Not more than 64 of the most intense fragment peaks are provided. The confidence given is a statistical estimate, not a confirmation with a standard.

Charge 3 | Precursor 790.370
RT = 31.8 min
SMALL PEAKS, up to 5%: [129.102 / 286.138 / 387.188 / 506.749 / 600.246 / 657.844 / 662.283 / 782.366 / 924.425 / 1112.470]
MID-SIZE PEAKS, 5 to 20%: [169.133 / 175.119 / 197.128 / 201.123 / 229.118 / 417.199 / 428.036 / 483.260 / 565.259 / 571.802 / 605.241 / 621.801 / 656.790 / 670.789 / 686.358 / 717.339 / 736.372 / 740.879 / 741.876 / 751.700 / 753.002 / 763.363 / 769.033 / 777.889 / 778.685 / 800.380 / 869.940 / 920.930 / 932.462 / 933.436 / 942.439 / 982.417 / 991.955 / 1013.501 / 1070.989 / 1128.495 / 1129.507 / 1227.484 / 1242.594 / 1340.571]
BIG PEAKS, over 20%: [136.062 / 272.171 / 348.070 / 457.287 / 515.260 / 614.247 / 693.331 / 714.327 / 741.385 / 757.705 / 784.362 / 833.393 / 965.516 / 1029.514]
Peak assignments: y1+ at 175.119 | y2+ at 272.171 | y4+ at 457.287 | y6+ at 686.358 | y7+ at 833.393 | y7++ at 417.199 | y8+ at 932.462 | y9+ at 1029.514 | y9++ at 515.260 | y10++ at 571.802 | y14++ at 736.372 | y18++ at 991.955 | y20++ at 1070.989 | y20+++ at 714.327 | y21++ at 1128.495 | b2+ at 229.118 | b3+ at 286.138 | b4+ at 387.188 | b7+ at 717.339 | b12+ at 1227.484 | b12++ at 614.247 | b13+ at 1340.571 | b13++ at 670.789 | y9-CH4SO+ at 965.516 | y9-CH4SO++ at 483.260 | y9-NH3++ at 506.749 | y15-H3PO4++ at 777.889 | b8-H3PO4+ at 800.380 | b12-H3PO4+ at 1129.507 | b12-H3PO4++ at 565.259 | b12-H2O++ at 605.241 | b13-H3PO4+ at 1242.594 | b13-H3PO4++ at 621.801 | a2+ at 201.123 | parent-H3PO4+++ at 757.705 | parent-CH4SO+++ at 769.033 | parent-H2O+++ at 784.362 | internal-PV-CO at 169.133 | internal-PV at 197.128
Candidate sequences:
1) LDGTSDKT(+79.97)GTGNLPVM(+15.99)NDGKPR (moderate)
2) LDGTSDKTGT(+79.97)GNLPVM(+15.99)NDGKPR (very low)
Source protein: Porin D (oprD, P32722) | Location: 96-117

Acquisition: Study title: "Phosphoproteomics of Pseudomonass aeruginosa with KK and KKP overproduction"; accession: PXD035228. This one is from Pseudomonas aeruginosa PAO1. Sample details: strain: PAO1; genotype: overexpression of pfkA-pfkB-pfpC (KKP) from pHERD20T; treatment: L-arabinose induction; medium: LB with ampicillin. Digestion of the proteins employed trypsin. Instrument: Q Exactive HF; fragmentation: HCD.